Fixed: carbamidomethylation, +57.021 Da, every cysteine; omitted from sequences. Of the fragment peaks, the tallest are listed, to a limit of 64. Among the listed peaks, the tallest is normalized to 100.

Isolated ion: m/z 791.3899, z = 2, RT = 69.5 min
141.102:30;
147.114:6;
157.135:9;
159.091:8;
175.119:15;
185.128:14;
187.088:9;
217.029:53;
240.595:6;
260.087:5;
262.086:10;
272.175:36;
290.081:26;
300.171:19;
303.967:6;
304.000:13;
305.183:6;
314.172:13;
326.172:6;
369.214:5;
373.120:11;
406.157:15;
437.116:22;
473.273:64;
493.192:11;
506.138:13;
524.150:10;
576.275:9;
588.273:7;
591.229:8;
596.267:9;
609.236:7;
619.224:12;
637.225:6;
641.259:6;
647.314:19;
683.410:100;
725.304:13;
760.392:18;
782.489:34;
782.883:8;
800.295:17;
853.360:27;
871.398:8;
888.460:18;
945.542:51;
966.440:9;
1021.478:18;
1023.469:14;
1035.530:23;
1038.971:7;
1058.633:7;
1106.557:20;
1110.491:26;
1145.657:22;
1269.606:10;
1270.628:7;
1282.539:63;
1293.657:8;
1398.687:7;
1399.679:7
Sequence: CEM(ox)SLYVPLPASAK - 99%
Modifications: oxidation on M3 | Formula: C69H112N16O22S2 | Calculated mass: 1580.7579 Da | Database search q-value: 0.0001 | Source protein: TAP binding protein (TAPBP, A0AAA9SIH1) | Protein positions: 91-104 | Measured neutral mass: 1580.765 Da | Residues the ladder does not order: C1-E2, P8-L9, P10-A11, S12-A13
Ions assigned:
| m/z | ion |
|---|---|
| 147.114 | y1 |
| 262.086 | a2 |
| 290.081 | b2 |
| 305.183 | y3 |
| 369.214 | internal-LPAS |
| 373.120 | b3-CH4SO |
| 437.116 | b3 |
| 473.273 | y5 |
| 506.138 | b4-H2O |
| 524.150 | b4 |
| 619.224 | b5-H2O |
| 683.410 | y7 |
| 800.295 | b6 |
| 945.542 | y9 |
| 1058.633 | y10 |
| 1145.657 | y11 |
Probable second peptide in the scan: IAEYAFQLAQESGR (2+, m/z 791.90): y1 175.119, b2 185.128, b3 314.172, y5 576.275, y6 647.314, y7 760.392, y8 888.460, y9 1035.530, y10 1106.557

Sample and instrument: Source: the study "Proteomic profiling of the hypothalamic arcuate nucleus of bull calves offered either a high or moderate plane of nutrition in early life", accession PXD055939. The sample comes from Bos taurus. Tissue homogenised with beads, protein extracted and digested with the PreOmics iST kit; peptides in 3% acetonitrile/0.1% formic acid analysed by label-free nanoLC-MS/MS on an M-Class UPLC coupled to a Q Exactive HF-X; MaxQuant/Andromeda search. Sample details: material: hypothalamic arcuate nucleus. Protease for the digest: trypsin. Fragmentation type: HCD.